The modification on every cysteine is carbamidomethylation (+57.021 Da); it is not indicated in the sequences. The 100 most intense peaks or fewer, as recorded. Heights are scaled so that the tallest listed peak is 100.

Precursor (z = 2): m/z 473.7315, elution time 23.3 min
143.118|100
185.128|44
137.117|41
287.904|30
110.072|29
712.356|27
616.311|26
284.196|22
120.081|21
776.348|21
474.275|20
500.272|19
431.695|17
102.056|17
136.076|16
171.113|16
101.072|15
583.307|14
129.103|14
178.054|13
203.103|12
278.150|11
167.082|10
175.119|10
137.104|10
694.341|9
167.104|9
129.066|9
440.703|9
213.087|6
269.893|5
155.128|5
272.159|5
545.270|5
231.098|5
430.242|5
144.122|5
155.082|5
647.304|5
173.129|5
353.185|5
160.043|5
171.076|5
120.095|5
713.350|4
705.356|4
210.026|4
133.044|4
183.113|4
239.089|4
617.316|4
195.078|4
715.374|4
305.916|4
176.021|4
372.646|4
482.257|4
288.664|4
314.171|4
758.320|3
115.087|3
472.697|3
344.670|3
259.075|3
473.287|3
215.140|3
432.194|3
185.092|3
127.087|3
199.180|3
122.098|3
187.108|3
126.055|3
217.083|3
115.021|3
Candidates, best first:
#1 GIEM(+15.99)SEVR(+10.01) (confidence 99%)
Elemental formula: C31[13C]6H65N7[15N]4O15S
Explained intensity: 34%
Bonds covered: 5 of 7
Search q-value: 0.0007
Measured neutral mass: 945.448 Da
Residues the ladder does not order: G1-I2, S5-E6
Ions assigned: 185.128 -> y_1, 284.196 -> y_2, 500.272 -> y_4, 647.304 -> y_5, 776.348 -> y_6, 171.113 -> b_2, 482.257 -> y_4-H2O, 583.307 -> y_5-CH4SO, 143.118 -> a_2, 272.159 -> a_3, 102.056 -> Imm-E, 144.122 -> a_2 13C

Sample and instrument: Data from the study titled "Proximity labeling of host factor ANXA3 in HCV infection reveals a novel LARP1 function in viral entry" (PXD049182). The study looks for host proteins near annexin A3 (ANXA3) in hepatitis C virus-infected hepatoma cells, using BioID2 proximity labeling with SILAC quantification. ANXA3-BioID2 or BioID2-only cells, HCV-infected or uninfected, were biotin-labeled. Conditions of this sample: organism: Homo sapiens; hepatitis C virus; strain: Huh7.5; material: cell lysate streptavidin pull-down; extract: biotinylated proteins, streptavidin enrichment, in-gel trypsin digest. Proteins were subjected to digestion with trypsin. Fragmentation was carried out by HCD, with Q Exactive as the instrument.